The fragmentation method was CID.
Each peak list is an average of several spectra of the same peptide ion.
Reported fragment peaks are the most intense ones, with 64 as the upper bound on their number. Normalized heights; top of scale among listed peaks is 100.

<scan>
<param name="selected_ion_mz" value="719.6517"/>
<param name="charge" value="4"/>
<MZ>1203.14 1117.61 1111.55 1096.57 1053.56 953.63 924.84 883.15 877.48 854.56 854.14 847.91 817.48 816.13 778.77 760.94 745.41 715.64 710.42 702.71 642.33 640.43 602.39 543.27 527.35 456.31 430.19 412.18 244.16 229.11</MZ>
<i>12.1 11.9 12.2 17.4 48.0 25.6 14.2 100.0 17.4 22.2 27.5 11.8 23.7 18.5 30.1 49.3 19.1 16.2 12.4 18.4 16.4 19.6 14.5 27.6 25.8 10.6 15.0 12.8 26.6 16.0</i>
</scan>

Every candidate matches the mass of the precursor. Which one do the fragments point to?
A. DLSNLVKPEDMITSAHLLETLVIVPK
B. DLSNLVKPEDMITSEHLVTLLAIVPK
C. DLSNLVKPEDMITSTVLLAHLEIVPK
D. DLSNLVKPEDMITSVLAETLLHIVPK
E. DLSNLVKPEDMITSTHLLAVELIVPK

Option: B; peptide: DLSNLVKPEDMITSEHLVTLLAIVPK. Matched ions (b and y): 17 for A, 22 for B, 17 for C, 17 for D and 17 for E.

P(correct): 0.99
Ion assignments:
244.16 y2
456.31 y4
527.35 y5
640.43 y6
854.56 y8
953.63 y9
602.39 y11^2
710.42 y13^2
760.94 y14^2
817.48 y15^2
1053.56 y19^2
702.71 y19^3
1117.61 y20^2
745.41 y20^3
816.13 y22^3
854.14 y23^3
883.15 y24^3
229.11 b2
430.19 b4
543.27 b5
642.33 b6
1111.55 b10
412.18 b4-H2O